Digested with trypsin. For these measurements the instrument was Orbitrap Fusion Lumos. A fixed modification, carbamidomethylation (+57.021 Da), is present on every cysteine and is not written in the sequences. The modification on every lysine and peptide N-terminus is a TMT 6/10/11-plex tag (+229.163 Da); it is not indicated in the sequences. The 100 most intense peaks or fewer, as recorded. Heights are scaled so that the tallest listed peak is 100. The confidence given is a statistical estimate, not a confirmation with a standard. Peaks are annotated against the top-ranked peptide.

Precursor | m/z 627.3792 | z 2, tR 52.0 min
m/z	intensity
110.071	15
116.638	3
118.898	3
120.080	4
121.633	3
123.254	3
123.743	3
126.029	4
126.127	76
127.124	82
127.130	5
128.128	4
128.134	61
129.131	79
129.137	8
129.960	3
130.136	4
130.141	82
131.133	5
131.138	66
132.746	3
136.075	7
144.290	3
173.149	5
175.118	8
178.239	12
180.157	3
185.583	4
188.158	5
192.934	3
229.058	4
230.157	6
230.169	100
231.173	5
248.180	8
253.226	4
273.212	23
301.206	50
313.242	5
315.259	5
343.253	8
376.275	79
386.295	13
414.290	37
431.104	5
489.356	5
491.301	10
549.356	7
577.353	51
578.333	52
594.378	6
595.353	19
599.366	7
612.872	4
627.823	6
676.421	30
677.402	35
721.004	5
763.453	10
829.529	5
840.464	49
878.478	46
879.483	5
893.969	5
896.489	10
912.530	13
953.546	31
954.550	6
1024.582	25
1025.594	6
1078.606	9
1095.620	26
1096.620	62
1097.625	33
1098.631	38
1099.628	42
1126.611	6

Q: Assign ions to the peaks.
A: 376.275 is y(1) +K, 491.301 is y(2) +D, 578.333 is y(3) +S, 677.402 is y(4) +V, 840.464 is y(5) +Y, 953.546 is y(6) +L, 301.206 is b(1) +A, 414.290 is b(2) +L, 577.353 is b(3) +Y, 676.421 is b(4) +V, 763.453 is b(5) +S, 878.478 is b(6) +D, 273.212 is a(1), 386.295 is a(2), 549.356 is a(3), 136.075 is imm. Y, 230.169 is intact tag, 126.127 is reporter ion, 127.124 is reporter ion, 127.130 is reporter ion, 128.128 is reporter ion, 128.134 is reporter ion, 129.131 is reporter ion, 129.137 is reporter ion, 130.136 is reporter ion, 130.141 is reporter ion, 131.133 is reporter ion, 131.138 is reporter ion, 231.173 is intact tag M+1, 879.483 is b(6) M+1, 954.550 is y(6) M+1

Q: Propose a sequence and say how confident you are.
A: ALYVSDK
Confidence in the match: 0.99

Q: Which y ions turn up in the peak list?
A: y1, y2, y3, y4, y5 and y6.

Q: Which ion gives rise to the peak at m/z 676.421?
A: The identity of the m/z 676.421 peak is b(4): the first 4 residues (ALYV), charge 1+.

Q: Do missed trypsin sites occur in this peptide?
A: The peptide contains none.